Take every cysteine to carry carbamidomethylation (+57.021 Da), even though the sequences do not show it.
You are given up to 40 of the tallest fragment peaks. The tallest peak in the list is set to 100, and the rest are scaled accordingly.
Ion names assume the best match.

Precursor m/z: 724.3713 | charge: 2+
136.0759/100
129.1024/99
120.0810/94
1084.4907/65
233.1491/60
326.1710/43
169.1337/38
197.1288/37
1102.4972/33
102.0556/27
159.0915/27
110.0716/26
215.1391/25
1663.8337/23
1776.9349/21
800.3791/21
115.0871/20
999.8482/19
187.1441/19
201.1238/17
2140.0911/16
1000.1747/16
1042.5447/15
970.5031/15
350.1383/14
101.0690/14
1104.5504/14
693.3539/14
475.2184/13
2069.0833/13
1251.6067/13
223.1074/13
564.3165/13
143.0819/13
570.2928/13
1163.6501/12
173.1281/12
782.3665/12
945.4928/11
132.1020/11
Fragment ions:
y1 +L 132.1020
y2 +T 233.1491
y11 1251.6067
b2 +PV 197.1288
b3 +E 326.1710
b5 +PF 570.2928
b7 +TE 800.3791
b10 +SQS 1102.4972
y2-H2O 215.1391
y10-H2O 1104.5504
b7-H2O 782.3665
b10-H2O 1084.4907
a2 169.1337
internal SL-CO 173.1281
internal SL 201.1238
internal EPFT 475.2184
immonium E 102.0556
immonium F 120.0810
Putative peptide: PVEPFTESQSLTL
How sure: 0.99
PTMs: none
Elemental formula: C65H102N14O23
Precursor mass error: +2.6 ppm
Intensity explained: 51%
Bonds covered: 7 of 12
Neutral mass: 1446.728 Da
Order not fixed by the main ion series: P1-V2, P4-F5, T6-E7, S8-S10

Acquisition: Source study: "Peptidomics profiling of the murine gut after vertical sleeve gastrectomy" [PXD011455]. The sample material stems from Mus musculus. Tissue homogenised in 6M guanidine HCl, proteins precipitated with 80% acetonitrile, HLB micro-elution SPE, reduction and alkylation; nano and normal flow LC-MS/MS on Ultimate 3000 with Q Exactive Plus, data-dependent acquisition, intact peptide search. Sample details: extract: 80% acetonitrile supernatant, HLB solid phase extraction, reduced and alkylated peptides. Measurement was carried out with no protease digestion.